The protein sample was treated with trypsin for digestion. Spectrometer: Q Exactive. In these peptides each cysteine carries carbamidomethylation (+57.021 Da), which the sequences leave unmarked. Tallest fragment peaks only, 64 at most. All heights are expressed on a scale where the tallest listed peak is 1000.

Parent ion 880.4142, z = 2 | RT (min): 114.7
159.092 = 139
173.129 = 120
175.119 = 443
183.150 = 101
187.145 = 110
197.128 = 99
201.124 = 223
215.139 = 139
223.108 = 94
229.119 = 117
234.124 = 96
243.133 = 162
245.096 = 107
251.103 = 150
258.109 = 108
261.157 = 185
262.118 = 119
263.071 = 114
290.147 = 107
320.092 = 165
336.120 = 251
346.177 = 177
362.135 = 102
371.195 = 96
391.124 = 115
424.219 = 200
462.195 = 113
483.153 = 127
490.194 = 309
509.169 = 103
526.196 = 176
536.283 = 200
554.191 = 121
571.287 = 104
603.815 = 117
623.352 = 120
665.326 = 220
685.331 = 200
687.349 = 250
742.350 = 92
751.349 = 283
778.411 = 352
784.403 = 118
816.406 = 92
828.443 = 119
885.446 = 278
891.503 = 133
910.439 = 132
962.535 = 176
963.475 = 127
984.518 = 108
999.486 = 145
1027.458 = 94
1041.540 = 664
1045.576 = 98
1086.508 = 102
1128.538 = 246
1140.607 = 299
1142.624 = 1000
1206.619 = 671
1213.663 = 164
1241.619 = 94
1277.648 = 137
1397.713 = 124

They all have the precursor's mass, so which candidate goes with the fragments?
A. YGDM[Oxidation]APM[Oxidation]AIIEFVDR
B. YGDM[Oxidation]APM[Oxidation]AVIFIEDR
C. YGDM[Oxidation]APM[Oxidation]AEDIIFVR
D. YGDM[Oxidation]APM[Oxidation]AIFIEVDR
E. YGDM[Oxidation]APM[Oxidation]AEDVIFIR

Option A. The number of matched b and y ions is 13 for A, 10 for B, 9 for C, 11 for D and 9 for E.

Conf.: 99%
Fragment matches: 175.119: y1 | 290.147: y2 | 320.092: internal-GDM[Oxidation] | 336.120: b3 | 483.153: b4 | 490.194: b5-CH4SO | 526.196: a5 | 536.283: y4 | 554.191: b5 | 603.815: y10++ | 665.326: y5 | 778.411: y6 | 891.503: y7 | 962.535: y8 | 1045.576: y9-CH4SO | 1142.624: y10-CH4SO | 1206.619: y10 | 1213.663: y11-CH4SO | 1277.648: y11
Apparently also in the isolation window: YSIEQVGVTVNFYGGK, charge 2, m/z 880.96; its peaks: 251.103: b2 | 261.157: y3 | 424.219: y4 | 571.287: y5 | 685.331: y6 | 784.403: y7 | 885.446: y8 | 984.518: y9 | 1041.540: y10 | 1140.607: y11 | 1397.713: y13